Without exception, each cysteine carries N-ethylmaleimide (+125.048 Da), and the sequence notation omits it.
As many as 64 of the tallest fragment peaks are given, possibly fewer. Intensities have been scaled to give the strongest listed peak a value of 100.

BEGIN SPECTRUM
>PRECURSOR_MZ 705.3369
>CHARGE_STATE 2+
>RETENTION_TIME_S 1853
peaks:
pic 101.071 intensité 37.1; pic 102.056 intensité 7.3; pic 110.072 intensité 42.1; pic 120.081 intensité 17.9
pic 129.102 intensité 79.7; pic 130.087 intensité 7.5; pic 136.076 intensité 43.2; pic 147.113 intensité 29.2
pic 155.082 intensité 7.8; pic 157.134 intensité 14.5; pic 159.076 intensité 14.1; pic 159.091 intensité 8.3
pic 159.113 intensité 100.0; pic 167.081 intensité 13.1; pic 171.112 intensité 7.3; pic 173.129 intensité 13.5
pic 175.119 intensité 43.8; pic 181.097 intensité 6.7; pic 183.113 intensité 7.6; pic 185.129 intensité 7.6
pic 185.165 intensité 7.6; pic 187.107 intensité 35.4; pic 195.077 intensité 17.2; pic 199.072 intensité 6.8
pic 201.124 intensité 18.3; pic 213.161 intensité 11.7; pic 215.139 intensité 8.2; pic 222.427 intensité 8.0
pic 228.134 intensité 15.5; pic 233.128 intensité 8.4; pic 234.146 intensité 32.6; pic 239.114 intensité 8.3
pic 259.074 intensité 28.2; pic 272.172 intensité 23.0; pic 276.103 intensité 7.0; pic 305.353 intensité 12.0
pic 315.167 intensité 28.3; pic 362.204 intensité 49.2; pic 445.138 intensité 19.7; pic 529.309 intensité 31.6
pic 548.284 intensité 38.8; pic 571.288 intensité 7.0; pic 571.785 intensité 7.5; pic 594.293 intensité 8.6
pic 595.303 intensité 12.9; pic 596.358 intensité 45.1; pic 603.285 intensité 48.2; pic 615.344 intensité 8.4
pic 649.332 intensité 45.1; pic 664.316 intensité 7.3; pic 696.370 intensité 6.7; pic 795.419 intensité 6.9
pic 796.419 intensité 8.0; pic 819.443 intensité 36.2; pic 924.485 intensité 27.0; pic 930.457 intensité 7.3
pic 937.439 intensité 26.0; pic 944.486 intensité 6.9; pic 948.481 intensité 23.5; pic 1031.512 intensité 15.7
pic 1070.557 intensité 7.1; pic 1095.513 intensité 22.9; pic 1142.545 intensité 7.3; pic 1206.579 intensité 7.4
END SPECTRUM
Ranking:
* SVQM[+15.9949]EGLTWGASK - 99%
Monoisotopic mass: 1408.6657 Da
Precursor mass error: -4.5 ppm
Matched intensity: 49%
Bonds covered: 9 of 12
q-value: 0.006
Observed mass: 1408.659 Da
Order not fixed by the main ion series: S1-V2, G6-L7, G10-A11
Ions assigned: imm. Q at 101.071, imm. E at 102.056, y1-H2O at 129.102, y1-NH3 at 130.087, y1 at 147.113, imm. W at 159.091, a2 at 159.113, b2 at 187.107, y2 at 234.146, b3 at 315.167, y4 at 362.204, y5 at 548.284, y11-H2O(2+) at 603.285, y6 at 649.332, y8 at 819.443, y9 at 948.481, y10-CH4SO at 1031.512, y10 at 1095.513

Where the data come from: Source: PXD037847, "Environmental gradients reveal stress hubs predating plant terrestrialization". The protein sample was treated with trypsin for digestion. Spectra were acquired by HCD fragmentation; the instrument was Q Exactive HF.